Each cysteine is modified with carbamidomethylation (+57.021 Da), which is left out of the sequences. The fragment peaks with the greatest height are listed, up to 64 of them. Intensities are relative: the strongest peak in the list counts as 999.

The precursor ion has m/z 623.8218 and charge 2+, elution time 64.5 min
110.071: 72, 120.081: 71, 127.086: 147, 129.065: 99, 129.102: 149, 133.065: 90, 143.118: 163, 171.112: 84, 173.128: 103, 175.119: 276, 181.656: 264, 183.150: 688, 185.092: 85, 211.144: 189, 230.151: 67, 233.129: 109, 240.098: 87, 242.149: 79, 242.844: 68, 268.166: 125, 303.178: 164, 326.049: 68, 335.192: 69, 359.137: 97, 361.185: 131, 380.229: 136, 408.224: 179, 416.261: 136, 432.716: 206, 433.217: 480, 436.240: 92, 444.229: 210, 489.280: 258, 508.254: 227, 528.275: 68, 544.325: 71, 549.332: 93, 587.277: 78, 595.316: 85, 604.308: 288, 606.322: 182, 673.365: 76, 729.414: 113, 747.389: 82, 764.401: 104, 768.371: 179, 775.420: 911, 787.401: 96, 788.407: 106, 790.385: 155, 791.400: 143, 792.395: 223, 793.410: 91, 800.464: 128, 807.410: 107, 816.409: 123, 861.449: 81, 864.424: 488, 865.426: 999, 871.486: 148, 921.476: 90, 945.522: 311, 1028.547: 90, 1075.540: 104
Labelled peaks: 335.192 is y3+ +STK, 436.240 is y4+ +T, 549.332 is y5+ +L, 775.420 is y7+ +PE, 945.522 is y9+ +GL, 595.316 is y11++ +PM(+15.99), 359.137 is b4+, 129.102 is y1-H2O+, 230.151 is y2-H2O+, 871.486 is y8-NH3+, 1075.540 is y10-NH3+, 408.224 is b5-CH4SO+, 127.086 is a2+
Best match: GPM(+15.99)GLPELTSTK 0.99
Mods: oxidation on M3 | Precursor mass error: +1.2 ppm | Bond coverage: 7 of 11 | Observed mass: 1245.629 Da

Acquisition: Sample origin: Mycobacterium tuberculosis H37Rv. The peptides come from proteins digested with trypsin. The spectra were recorded on Orbitrap Eclipse.